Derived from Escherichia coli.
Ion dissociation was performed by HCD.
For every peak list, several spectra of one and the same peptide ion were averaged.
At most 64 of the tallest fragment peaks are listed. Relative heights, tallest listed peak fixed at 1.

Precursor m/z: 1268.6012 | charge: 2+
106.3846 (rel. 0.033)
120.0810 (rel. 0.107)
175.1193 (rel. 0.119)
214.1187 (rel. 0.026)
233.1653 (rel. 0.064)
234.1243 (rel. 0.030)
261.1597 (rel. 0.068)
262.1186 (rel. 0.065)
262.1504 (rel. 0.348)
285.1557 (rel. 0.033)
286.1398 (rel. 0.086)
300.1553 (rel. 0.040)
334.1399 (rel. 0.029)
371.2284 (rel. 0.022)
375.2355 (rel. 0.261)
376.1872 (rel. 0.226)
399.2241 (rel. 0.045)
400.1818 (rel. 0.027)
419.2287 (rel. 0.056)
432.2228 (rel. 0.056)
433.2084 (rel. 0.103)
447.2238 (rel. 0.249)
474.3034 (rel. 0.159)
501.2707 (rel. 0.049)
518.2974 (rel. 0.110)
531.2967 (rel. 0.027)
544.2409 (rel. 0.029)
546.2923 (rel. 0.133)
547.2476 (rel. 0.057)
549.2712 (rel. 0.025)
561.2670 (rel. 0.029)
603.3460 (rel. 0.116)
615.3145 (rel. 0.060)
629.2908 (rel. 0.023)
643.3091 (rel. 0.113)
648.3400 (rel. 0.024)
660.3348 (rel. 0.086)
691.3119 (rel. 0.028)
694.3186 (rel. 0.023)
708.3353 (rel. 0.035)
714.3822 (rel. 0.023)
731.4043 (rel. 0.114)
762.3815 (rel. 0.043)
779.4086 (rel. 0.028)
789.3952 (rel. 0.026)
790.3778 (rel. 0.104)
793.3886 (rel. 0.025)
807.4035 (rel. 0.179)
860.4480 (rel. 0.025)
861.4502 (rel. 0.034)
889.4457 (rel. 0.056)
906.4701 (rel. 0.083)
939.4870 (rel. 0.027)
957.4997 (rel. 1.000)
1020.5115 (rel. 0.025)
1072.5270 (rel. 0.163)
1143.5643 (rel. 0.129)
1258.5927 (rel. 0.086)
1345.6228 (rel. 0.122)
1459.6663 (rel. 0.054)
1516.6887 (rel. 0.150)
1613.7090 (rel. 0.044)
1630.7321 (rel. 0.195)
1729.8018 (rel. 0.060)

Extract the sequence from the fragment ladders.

From precursor m/z 1268.6012 and charge 2+, the neutral mass comes to 2535.188 Da.

y-ion ladder, read starting at the C-terminus, from H2O plus a proton (19.018):
y1 175.1193: +156.1015 = R
y2 262.1504: +87.0311 = S
y3 375.2355: +113.0851 = L/I
y4 474.3034: +99.0679 = V
y5 603.3460: +129.0426 = E
y6 731.4043: +128.0583 = Q
y7 860.4480: +129.0437 = E
y8 957.4997: +97.0517 = P
y9 1072.5270: +115.0273 = D
y10 1143.5643: +71.0373 = A
y11 1258.5927: +115.0284 = D
y12 1345.6228: +87.0301 = S
y13 1459.6663: +114.0435 = N
y14 1516.6887: +57.0224 = G
y15 1630.7321: +114.0434 = N
y16 1729.8018: +99.0697 = V
Step from the last y ion to MH+: 806.39 = a stretch of undetermined residues

b fragments, read from the N-terminus, starting with one proton (1.007):
b2 261.1597: +260.1524 = a gap that fits F + L/I (order open)
b3 376.1872: +115.0275 = D
b4 447.2238: +71.0366 = A
b5 546.2923: +99.0685 = V
b6 660.3348: +114.0425 = N
b7 807.4035: +147.0687 = F
b8 906.4701: +99.0666 = V
b9 1020.5115: +114.0414 = N

Result: [260.1524]DAVNFVNGNSDADPEQEVLSR, incomplete where a mass is shown. Any L could be I.

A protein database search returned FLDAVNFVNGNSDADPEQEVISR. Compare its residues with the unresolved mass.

FL accounts for the 260.1524 gap (calc. 260.152).
The whole peptide comes to 2535.188 Da, against 2535.188 measured.

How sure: 99%
Fragment annotation: {"immonium F": 120.0810, "y1": 175.1193, "internal VN": 214.1187, "a2": 233.1653, "internal NF-28": 234.1243, "b2": 261.1597, "internal NF": 262.1186, "y2": 262.1504, "internal AVN": 285.1557, "internal DAV": 286.1398, "internal LDA": 300.1553, "y3": 375.2355, "b3": 376.1872, "internal LDAV": 399.2241, "internal DAVN": 400.1818, "a4": 419.2287, "internal AVNF": 432.2228, "b4": 447.2238, "y4": 474.3034, "a5": 518.2974, "b5": 546.2923, "y5": 603.3460, "b6-17": 643.3091, "b6": 660.3348, "y6-17": 714.3822, "y6": 731.4043, "a7": 779.4086, "b7-18": 789.3952, "b7-17": 790.3778, "b7": 807.4035, "y7": 860.4480, "b8-17": 889.4457, "b8": 906.4701, "y8-18": 939.4870, "y8": 957.4997, "b9": 1020.5115, "y9": 1072.5270, "y10": 1143.5643, "y11": 1258.5927, "y12": 1345.6228, "y13": 1459.6663, "y14": 1516.6887, "y15-17": 1613.7090, "y15": 1630.7321, "y16": 1729.8018}